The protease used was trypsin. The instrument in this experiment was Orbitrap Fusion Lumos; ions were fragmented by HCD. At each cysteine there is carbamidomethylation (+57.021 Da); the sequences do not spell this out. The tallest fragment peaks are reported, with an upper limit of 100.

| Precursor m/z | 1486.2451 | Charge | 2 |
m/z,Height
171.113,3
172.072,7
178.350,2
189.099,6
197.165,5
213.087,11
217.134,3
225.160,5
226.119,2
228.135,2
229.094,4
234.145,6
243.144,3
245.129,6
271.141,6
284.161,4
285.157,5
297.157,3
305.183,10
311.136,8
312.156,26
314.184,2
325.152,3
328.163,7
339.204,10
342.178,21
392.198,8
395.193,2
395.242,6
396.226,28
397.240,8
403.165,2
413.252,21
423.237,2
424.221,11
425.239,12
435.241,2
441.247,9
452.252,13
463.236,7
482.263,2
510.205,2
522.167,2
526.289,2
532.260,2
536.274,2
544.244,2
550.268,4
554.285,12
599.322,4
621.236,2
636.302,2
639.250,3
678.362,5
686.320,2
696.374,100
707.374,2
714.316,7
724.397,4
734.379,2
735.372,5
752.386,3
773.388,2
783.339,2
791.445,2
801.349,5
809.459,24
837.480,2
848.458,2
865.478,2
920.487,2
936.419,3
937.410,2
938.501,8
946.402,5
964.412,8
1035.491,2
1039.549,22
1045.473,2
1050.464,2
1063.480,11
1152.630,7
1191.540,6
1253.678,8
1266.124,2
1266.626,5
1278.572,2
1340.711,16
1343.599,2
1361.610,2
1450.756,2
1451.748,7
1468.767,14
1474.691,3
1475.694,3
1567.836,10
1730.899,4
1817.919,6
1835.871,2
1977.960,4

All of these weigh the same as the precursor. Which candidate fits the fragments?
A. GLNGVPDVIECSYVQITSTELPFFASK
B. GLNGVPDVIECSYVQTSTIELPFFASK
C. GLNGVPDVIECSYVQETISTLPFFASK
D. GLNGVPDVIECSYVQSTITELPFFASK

Final answer: D, GLNGVPDVIECSYVQSTITELPFFASK. Matched fragment ions of the b and y series: 21 for A, 21 for B, 19 for C and 23 for D.

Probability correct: 99%
Ions assigned: b2 = 171.113, int. NG = 172.072, int. PD = 213.087, int. PF-CO = 217.134, int. LN = 228.135, y2 = 234.145, int. PF = 245.129, int. NGV = 271.141, b3 = 285.157, y3 = 305.183, int. VPD = 312.156, a4 = 314.184, b4-NH3 = 325.152, b4 = 342.178, int. PFF = 392.198, int. IEC = 403.165, a5 = 413.252, b5-H2O = 423.237, b5-NH3 = 424.221, int. PDVI = 425.239, b5 = 441.247, y4 = 452.252, int. PFFA = 463.236, int. CSYV = 510.205, int. PFFAS = 550.268, int. PDVIE = 554.285, y5 = 599.322, b7-NH3 = 636.302, y6-H2O = 678.362, y6 = 696.374, int. PDVIEC = 714.316, a8 = 724.397, b8-H2O = 734.379, b8-NH3 = 735.372, b8 = 752.386, y7-H2O = 791.445, y7 = 809.459, a9 = 837.480, b9-NH3 = 848.458, b9 = 865.478, y8-H2O = 920.487, y8 = 938.501, y9 = 1039.549, y10 = 1152.630, y11 = 1253.678, y22++ = 1266.124, y22++ isotope = 1266.626, y12 = 1340.711, y13-H2O = 1450.756, y13-NH3 = 1451.748, y13 = 1468.767, y14 = 1567.836, y15 = 1730.899, y16 = 1817.919, y17 = 1977.960